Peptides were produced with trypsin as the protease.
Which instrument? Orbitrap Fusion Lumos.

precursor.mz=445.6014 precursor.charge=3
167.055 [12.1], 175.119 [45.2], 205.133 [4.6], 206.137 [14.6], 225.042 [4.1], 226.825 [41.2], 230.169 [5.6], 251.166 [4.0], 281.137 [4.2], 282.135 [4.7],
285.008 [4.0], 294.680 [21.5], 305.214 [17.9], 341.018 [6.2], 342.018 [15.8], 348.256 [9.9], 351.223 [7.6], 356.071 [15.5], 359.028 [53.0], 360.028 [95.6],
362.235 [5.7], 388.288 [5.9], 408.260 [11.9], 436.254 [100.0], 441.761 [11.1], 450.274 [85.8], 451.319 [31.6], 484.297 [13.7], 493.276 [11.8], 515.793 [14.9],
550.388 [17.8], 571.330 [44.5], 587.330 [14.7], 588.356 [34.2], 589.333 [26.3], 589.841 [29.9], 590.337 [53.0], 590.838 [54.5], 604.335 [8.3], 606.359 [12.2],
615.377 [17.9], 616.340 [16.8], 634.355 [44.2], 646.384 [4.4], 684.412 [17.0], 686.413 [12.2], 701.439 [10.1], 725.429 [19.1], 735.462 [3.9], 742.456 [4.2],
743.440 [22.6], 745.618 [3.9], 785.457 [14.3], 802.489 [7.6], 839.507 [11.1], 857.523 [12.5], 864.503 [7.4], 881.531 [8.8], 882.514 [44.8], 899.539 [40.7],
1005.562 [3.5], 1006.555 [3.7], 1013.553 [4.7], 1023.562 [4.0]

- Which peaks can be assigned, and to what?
  175.119	y1
251.166	y4++
294.680	y5++
305.214	tag ion
351.223	y6++
408.260	a1
436.254	b1
441.761	y8-NH3++
450.274	y8++
484.297	y4-NH3
571.330	y5-NH3
588.356	y5
606.359	a3
616.340	b3-H2O
634.355	b3
684.412	y6-NH3
701.439	y6
785.457	y7-NH3
802.489	y7
881.531	y8-H2O
882.514	y8-NH3
899.539	y8

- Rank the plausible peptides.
  [TMTpro]-MPTISGLRR (99%)

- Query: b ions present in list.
  b1 and b3.

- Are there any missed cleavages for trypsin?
  The number of missed sites is 1: after R8.